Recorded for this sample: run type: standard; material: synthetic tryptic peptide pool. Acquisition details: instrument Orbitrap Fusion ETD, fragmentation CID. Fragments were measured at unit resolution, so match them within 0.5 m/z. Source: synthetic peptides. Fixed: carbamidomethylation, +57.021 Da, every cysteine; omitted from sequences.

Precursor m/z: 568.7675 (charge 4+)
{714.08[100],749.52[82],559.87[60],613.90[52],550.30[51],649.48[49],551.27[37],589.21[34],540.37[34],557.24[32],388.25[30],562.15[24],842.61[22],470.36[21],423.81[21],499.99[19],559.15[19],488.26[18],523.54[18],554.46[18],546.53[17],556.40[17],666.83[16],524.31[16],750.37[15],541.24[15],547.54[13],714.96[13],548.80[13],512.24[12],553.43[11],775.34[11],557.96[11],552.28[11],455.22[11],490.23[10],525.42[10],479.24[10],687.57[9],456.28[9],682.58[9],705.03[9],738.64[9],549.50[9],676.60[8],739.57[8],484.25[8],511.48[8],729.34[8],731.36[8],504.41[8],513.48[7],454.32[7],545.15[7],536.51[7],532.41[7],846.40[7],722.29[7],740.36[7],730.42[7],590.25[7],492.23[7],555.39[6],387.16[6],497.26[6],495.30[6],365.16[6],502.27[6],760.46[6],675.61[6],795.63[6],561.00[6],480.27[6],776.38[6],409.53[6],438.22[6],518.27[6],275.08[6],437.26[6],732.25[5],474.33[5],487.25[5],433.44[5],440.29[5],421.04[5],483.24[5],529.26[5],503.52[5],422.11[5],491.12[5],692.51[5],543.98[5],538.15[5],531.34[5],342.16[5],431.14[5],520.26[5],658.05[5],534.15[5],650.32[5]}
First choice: NCSQVWAEALSDFTHLHEK (prob. 99%)
Precursor mass error: +1.3 ppm
Share of listed intensity explained: 31%
Bond coverage: 8 of 18
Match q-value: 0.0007
Precursor neutral mass: 2271.041 Da
Stretches of unproven order: N1-C2, S3-Q4, S11-K19
Peak identities: 275.08 -> b2, 490.23 -> b4, 557.24 -> y9++, 589.21 -> b5, 590.25 -> b5 13C, 613.90 -> y10++, 649.48 -> y11++, 714.08 -> y12++, 749.52 -> y13++, 775.34 -> b6, 776.38 -> b6 13C, 842.61 -> y14++, 846.40 -> b7